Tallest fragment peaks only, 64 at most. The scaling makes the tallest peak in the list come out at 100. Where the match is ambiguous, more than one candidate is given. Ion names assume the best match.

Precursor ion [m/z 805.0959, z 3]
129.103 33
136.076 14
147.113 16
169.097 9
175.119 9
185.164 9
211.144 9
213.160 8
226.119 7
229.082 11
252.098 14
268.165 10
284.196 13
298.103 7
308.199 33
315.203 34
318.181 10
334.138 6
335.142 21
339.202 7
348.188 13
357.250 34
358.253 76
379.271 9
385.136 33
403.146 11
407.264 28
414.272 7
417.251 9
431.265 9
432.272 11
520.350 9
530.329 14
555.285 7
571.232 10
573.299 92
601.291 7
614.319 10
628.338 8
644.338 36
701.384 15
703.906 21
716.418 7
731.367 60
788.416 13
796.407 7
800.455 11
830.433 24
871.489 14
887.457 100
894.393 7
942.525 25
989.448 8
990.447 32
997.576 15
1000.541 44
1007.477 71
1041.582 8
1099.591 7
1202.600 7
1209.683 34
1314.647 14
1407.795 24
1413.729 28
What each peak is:
y1+: 147.113
y4+: 348.188
y6+: 573.299
y7+: 644.338
y8+: 731.367
y9+: 830.433
y10+: 887.457
y11+: 1000.541
y15++: 703.906
b8+: 894.393
b9+: 1007.477
b11++: 601.291
b13+: 1413.729
y1-H2O+: 129.103
y6-H2O+: 555.285
b9-NH3+: 990.447
internal AP: 169.097
internal LV-CO: 185.164
internal IP: 211.144
internal LV: 213.160
internal PQ: 226.119
internal IPP: 308.199
internal PPLV: 407.264
internal PPLVI: 520.350
immonium Y: 136.076
ID: SKYNQGSEIPPLVIGVSAPQGSGK [99%]
Modified residues: none | Calculated mass: 2412.2649 Da | Error: +0.4 ppm | Share of listed intensity explained: 55% | Species: Brachypodium distachyon | Stretches of unproven order: S1-E8, L12-V13, P19-Q20, G21-G23

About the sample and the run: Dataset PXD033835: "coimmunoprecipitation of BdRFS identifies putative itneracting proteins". The sample was taken from Brachypodium distachyon. Conditions of this sample: material: leaf; health: healthy; extract: co-immunoprecipitation eluate, in-gel trypsin digest. Proteins were proteolysed with trypsin. What were the spectra measured on? Q Exactive HF. Charge deconvolution was applied to those fragments whose charge was readable.